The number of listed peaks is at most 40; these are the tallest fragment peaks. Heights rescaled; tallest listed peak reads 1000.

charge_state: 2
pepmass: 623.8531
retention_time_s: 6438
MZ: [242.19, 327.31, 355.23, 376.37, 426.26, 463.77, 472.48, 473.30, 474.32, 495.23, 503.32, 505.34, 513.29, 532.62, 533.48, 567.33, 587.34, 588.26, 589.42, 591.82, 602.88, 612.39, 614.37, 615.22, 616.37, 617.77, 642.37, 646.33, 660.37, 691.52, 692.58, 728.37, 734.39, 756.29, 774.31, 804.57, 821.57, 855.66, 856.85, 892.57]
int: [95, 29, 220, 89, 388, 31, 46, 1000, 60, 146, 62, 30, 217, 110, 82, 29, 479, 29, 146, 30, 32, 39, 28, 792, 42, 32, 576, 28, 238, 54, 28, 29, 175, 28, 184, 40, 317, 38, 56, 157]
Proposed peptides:
  [Acetyl]-AQIASFNPK[TMT6plex]	secure
Modifications: acetylation on the N-terminus and a TMT 6/10/11-plex tag on K9; Chemical formula: C54[13C]4H92N13[15N]O16; Calculated monoisotopic mass: 1245.6920 Da; Precursor error: -0.3 ppm; Backbone bonds with an ion: 8 of 8; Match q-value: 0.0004; Source protein: D-alanine--D-alanine ligase (PAPYR_2250, A0ABQ8US99); Residues: 2-10; Species: Paratrimastix pyriformis; Precursor neutral mass: 1245.692 Da
Peak assignments:
* 376.37 = y1 +K[TMT6plex]
* 473.30 = y2 +P
* 587.34 = y3 +N
* 734.39 = y4 +F
* 821.57 = y5 +S
* 892.57 = y6 +A
* 503.32 = y7 2+ +I
* 567.33 = y8 2+ +Q
* 242.19 = b2 +[Acetyl]-AQ
* 355.23 = b3 +I
* 426.26 = b4 +A
* 513.29 = b5 +S
* 660.37 = b6 +F
* 774.31 = b7 +N
* 804.57 = y5-NH3
* 495.23 = b5-H2O
* 642.37 = b6-H2O
* 756.29 = b7-H2O
* 327.31 = a3
* 615.22 = precursor-H2O 2+
* 474.32 = y2 iso1
* 588.26 = y3 iso1

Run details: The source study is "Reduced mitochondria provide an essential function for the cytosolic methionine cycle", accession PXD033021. The sample material stems from Paratrimastix pyriformis. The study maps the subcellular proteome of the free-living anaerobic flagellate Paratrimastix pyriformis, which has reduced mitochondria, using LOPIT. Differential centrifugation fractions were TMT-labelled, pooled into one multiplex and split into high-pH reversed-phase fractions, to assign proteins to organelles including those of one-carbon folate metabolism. Sample conditions: material: cells; tmt channels: differential centrifugation subcellular fractions (LOPIT). Proteolysis: trypsin. How were the spectra acquired? On Orbitrap Fusion, using CID. Fragment masses are of low resolution, good to about 0.5 m/z.